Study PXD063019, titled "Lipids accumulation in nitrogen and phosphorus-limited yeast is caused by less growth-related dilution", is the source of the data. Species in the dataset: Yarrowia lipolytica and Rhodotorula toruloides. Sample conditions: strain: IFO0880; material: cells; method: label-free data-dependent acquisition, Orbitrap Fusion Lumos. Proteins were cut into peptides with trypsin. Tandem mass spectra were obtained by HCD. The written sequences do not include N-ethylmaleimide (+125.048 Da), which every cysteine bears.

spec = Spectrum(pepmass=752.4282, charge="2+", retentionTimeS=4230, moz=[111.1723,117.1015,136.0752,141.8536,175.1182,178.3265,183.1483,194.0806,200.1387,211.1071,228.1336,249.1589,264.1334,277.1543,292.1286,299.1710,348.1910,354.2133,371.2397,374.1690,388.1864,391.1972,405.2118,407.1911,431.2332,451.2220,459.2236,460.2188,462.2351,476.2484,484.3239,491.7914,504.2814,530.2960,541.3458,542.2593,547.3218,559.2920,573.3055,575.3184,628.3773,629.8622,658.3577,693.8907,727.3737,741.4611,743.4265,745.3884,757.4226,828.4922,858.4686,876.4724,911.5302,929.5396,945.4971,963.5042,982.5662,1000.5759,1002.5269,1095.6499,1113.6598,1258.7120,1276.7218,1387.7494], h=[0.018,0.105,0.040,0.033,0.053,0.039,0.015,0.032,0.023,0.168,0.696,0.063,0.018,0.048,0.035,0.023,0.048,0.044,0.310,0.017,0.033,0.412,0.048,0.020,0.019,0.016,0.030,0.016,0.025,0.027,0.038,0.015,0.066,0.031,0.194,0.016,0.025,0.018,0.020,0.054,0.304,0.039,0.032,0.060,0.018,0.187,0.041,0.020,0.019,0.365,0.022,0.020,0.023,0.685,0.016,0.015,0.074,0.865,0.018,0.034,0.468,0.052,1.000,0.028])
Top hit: VQYLATSLSGLPVR
Reliability: near certain, 99%
Modifications: none
Elemental formula: C68H114N18O20
Cleavages seen: 11 of 13
Observed mass: 1502.842 Da
Residues the ladder does not order: V1-Q2, P12-V13
Fragment assignments: imm. Y = 136.0752; y1 = 175.1182; a2 = 200.1387; b2-NH3 = 211.1071; b2 = 228.1336; internal-YL-CO = 249.1589; internal-QY-CO = 264.1334; internal-YL = 277.1543; internal-QY = 292.1286; internal-YLA = 348.1910; y3-NH3 = 354.2133; y3 = 371.2397; b3-NH3 = 374.1690; b3 = 391.1972; internal-QYL = 405.2118; internal-QYLA = 476.2484; y4 = 484.3239; y10-H2O^2 = 491.7914; b4 = 504.2814; y5 = 541.3458; a5 = 547.3218; b5 = 575.3184; y6 = 628.3773; y12-H2O^2 = 629.8622; b6-H2O = 658.3577; y13-H2O^2 = 693.8907; y7 = 741.4611; parent-H2O^2 = 743.4265; b7-H2O = 745.3884; y8 = 828.4922; b8-H2O = 858.4686; y9-H2O = 911.5302; y9 = 929.5396; b9-H2O = 945.4971; b9 = 963.5042; y10-H2O = 982.5662; y10 = 1000.5759; b10-H2O = 1002.5269; y11-H2O = 1095.6499; y11 = 1113.6598; y12-H2O = 1258.7120; y12 = 1276.7218; y13-NH3 = 1387.7494